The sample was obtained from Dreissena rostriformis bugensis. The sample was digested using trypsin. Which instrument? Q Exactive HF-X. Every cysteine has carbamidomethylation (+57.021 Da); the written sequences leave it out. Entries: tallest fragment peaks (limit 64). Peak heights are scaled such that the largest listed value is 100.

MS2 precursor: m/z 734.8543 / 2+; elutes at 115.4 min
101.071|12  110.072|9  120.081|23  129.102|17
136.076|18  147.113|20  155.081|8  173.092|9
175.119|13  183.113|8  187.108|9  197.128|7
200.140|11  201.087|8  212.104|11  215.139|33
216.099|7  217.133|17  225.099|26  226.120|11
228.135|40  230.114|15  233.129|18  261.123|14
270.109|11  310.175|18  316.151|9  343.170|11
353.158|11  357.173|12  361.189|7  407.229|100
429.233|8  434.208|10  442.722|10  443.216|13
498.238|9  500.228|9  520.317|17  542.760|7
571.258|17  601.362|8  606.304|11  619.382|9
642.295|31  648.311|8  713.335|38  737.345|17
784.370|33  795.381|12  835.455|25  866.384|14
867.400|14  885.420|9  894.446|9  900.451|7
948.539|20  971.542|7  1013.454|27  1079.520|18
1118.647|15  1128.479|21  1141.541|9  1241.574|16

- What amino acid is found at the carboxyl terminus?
  Arginine (R)

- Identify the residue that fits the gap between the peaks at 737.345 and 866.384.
  A gap of 129.039 fits glutamate (E), residue mass 129.043.

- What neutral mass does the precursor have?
  Result 1467.694 Da; calc: (m/z − 1.00728) × 2.

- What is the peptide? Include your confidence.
    INLDFEMAQMTR	90%

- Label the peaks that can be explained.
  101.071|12 [immonium Q]  110.072|9 [n/a]  120.081|23 [immonium F]  129.102|17 [n/a]
136.076|18 [n/a]  147.113|20 [n/a]  155.081|8 [n/a]  173.092|9 [n/a]
175.119|13 [y1]  183.113|8 [n/a]  187.108|9 [n/a]  197.128|7 [n/a]
200.140|11 [a2]  201.087|8 [n/a]  212.104|11 [n/a]  215.139|33 [n/a]
216.099|7 [n/a]  217.133|17 [n/a]  225.099|26 [n/a]  226.120|11 [n/a]
228.135|40 [b2]  230.114|15 [n/a]  233.129|18 [n/a]  261.123|14 [n/a]
270.109|11 [n/a]  310.175|18 [n/a]  316.151|9 [n/a]  343.170|11 [n/a]
353.158|11 [n/a]  357.173|12 [n/a]  361.189|7 [n/a]  407.229|100 [n/a]
429.233|8 [n/a]  434.208|10 [n/a]  442.722|10 [n/a]  443.216|13 [n/a]
498.238|9 [n/a]  500.228|9 [n/a]  520.317|17 [n/a]  542.760|7 [n/a]
571.258|17 [n/a]  601.362|8 [n/a]  606.304|11 [y5]  619.382|9 [n/a]
642.295|31 [n/a]  648.311|8 [n/a]  713.335|38 [n/a]  737.345|17 [y6]
784.370|33 [n/a]  795.381|12 [n/a]  835.455|25 [n/a]  866.384|14 [y7]
867.400|14 [n/a]  885.420|9 [n/a]  894.446|9 [n/a]  900.451|7 [n/a]
948.539|20 [n/a]  971.542|7 [n/a]  1013.454|27 [y8]  1079.520|18 [n/a]
1118.647|15 [n/a]  1128.479|21 [y9]  1141.541|9 [n/a]  1241.574|16 [y10]

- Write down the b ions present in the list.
  b2.

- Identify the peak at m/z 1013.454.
  The ion y8 gives the peak at m/z 1013.454; it corresponds to the last 8 residues (FEMAQMTR), charge 1+.

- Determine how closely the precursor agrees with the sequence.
  The calculated m/z is 734.8498, so the error is +6.1 ppm.

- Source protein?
  DZIP3-like HEPN domain-containing protein (DPMN_171247, A0A9D4IFE0, Dreissena polymorpha), residues 340 to 351.